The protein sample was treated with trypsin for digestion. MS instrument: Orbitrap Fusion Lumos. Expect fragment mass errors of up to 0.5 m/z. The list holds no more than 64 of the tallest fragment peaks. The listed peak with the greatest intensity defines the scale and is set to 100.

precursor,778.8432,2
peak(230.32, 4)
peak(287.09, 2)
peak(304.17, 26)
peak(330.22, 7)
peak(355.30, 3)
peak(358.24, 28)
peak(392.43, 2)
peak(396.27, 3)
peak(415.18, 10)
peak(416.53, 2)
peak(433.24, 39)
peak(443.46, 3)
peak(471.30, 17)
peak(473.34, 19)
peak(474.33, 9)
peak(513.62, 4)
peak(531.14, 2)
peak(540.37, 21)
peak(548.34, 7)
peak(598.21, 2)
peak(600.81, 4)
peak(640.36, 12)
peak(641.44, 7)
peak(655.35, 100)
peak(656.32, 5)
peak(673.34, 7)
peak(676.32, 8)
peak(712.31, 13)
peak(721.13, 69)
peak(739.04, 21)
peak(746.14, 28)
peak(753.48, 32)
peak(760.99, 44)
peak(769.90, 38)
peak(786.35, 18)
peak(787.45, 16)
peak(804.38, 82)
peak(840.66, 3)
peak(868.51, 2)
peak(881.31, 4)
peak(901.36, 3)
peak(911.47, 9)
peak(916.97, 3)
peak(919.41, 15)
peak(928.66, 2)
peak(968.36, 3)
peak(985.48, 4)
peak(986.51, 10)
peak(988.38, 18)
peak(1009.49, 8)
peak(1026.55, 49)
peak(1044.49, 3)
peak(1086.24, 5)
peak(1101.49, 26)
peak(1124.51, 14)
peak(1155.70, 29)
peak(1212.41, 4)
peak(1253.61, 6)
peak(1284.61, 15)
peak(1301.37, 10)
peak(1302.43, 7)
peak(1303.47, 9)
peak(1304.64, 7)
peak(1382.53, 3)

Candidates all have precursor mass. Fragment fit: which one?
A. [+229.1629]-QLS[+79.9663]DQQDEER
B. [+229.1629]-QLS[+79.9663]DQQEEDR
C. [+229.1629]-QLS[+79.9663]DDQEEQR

A
A count of matched b and y ions gives 15 for A, 11 for B and 8 for C.

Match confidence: 0.99
Peak annotations: 304.17: y2 | 433.24: y3 | 548.34: y4 | 676.32: y5 | 804.38: y6 | 919.41: y7 | 358.24: b1 | 471.30: b2 | 753.48: b4 | 881.31: b5 | 1009.49: b6 | 1124.51: b7 | 1253.61: b8 | 1382.53: b9 | 287.09: y2-NH3 | 415.18: y3-H2O | 531.14: y4-NH3 | 786.35: y6-H2O | 901.36: y7-H2O | 988.38: y8-H3PO4 | 1101.49: y9-H3PO4 | 540.37: b3-H3PO4 | 655.35: b4-H3PO4 | 911.47: b6-H3PO4 | 1026.55: b7-H3PO4 | 1155.70: b8-H3PO4 | 1284.61: b9-H3PO4 | 330.22: a1 | 443.46: a2 | 769.90: prec-H2O++ | 656.32: b4-H3PO4 isotope